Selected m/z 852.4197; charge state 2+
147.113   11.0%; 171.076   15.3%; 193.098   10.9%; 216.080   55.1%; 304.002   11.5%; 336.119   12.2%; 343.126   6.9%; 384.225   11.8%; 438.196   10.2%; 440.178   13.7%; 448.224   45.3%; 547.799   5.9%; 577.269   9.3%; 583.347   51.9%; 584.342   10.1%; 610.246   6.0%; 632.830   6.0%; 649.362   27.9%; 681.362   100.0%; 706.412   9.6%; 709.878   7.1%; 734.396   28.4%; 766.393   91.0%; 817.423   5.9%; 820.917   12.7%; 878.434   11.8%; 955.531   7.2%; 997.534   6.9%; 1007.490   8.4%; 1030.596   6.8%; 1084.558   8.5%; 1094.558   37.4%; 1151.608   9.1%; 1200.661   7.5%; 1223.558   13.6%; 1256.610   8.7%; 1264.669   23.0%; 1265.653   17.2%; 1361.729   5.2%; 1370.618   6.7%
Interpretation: GDP(+15.99)GPP(+15.99)GPPPLIEP(+15.99)GMK
Reliability: 75%
Other candidates: GDP(+15.99)GPP(+15.99)GPPPLIEPGM(+15.99)K (confidence 15%)
Same sequence; the site is what is uncertain.
Protein's organism: Bos taurus; Measured neutral mass: 1702.825 Da
Annotated peaks for the leading candidate: 147.11 -> y1; 171.08 -> internal P(+15.99)G; 343.13 -> b4; 438.20 -> internal P(+15.99)GPP(+15.99)G; 440.18 -> b5; 448.22 -> y4; 547.80 -> y10++; 577.27 -> y5; 610.25 -> b7; 632.83 -> y12++; 681.36 -> y13++; 709.88 -> y14++; 766.39 -> y15++; 997.53 -> y9; 1151.61 -> y11; 1256.61 -> b13; 1264.67 -> y12; 1361.73 -> y13

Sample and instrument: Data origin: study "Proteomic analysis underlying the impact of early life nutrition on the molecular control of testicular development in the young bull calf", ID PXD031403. Organism of origin: Bos taurus. Sample details: material: testes parenchyma. Digestion protease: trypsin. Spectra from Q Exactive, fragmentation method HCD.